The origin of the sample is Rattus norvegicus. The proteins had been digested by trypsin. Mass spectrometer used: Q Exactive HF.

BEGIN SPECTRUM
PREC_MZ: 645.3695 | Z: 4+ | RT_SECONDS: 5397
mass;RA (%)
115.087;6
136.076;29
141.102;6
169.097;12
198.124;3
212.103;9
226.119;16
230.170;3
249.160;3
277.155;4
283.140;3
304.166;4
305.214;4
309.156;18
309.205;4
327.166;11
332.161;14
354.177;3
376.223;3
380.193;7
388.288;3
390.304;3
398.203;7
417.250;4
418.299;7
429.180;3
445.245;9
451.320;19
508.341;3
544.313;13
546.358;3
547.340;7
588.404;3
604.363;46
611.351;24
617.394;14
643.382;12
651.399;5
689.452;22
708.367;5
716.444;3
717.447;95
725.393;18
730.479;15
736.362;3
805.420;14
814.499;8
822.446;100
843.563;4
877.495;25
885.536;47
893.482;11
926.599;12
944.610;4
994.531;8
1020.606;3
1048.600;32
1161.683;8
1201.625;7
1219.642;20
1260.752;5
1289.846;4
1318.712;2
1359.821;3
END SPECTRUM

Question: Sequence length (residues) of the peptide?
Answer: The peptide has 18 residues.

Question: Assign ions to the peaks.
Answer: immonium Y 136.08 | int PA-CO 141.10 | int PA 169.10 | int PQ-CO 198.12 | int PN 212.10 | int PQ 226.12 | int YI-CO 249.16 | int YI 277.16 | int APN 283.14 | cleaved tag 305.21 | int PQT-H2O 309.16 | int PQT 327.17 | int PAY 332.16 | int YIV 376.22 | a1 390.30 | int PQTA 398.20 | b1 418.30 | int IPAY 445.25 | y1 451.32 | int PAYIV 544.31 | b2 547.34 | b3 604.36 | y2 611.35 | int PAYIVV 643.38 | a4 689.45 | y3-NH3 708.37 | b4 717.45 | y3 725.39 | y4-NH3 805.42 | b5 814.50 | y4 822.45 | b6 885.54 | y5 893.48 | y6 994.53 | a7 1020.61 | b7 1048.60 | b8 1161.68 | y8-H2O 1201.63 | y8 1219.64 | b9 1260.75 | y9 1318.71 | b10 1359.82

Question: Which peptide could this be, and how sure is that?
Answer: [+304.2071]-LEGIPAYIVVPQTAPNC[+57.0215]K[+304.2071]
Chance of being right: 99%
Likely interfering peptide: [+304.2071]-AVAALLTIPEAEK[+304.2071], 3+, precursor 645.40. Ions: b3 546.36 | b4 617.39 | y3 651.40 | b5 730.48 | b6 843.56 | y5 877.50 | b7 944.61